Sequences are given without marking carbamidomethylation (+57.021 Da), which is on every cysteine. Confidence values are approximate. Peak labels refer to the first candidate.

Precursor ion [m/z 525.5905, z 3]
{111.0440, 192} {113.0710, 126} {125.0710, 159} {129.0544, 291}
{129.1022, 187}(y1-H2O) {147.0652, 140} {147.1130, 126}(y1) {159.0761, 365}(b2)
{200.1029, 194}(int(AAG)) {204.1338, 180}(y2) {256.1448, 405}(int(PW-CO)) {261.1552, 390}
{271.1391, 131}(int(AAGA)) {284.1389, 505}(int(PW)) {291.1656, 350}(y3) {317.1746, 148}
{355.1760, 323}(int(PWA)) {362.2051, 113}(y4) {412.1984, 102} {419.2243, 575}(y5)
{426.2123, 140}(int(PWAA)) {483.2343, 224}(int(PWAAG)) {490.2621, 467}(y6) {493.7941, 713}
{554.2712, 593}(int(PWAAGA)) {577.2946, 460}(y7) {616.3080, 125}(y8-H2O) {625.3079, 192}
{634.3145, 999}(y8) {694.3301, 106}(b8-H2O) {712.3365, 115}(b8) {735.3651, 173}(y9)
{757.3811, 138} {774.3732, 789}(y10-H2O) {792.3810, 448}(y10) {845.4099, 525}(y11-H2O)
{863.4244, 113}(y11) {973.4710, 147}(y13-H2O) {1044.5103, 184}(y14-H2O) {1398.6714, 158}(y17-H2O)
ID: ASPWAAGAAGTGSAGASGK
Estimated probability: 99%
Modified residues: none
Calculated mass: 1573.7485 Da
Precursor mass error: +0.8 ppm
Bond coverage: 12 of 18
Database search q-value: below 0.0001
Species: Sordaria macrospora

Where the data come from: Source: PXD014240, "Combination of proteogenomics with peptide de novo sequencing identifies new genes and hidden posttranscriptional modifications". The biological source of the sample is Sordaria macrospora. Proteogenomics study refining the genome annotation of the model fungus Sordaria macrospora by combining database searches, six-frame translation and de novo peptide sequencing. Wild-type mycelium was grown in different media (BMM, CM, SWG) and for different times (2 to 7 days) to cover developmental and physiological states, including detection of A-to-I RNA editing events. Sample details: strain: R19027 (wild type); genotype: wild type; genome: PRJNA391581; material: mycelium; time: 7 days; medium: BMM liquid medium; method: trypsin digestion, pH 8. Cleaved with trypsin.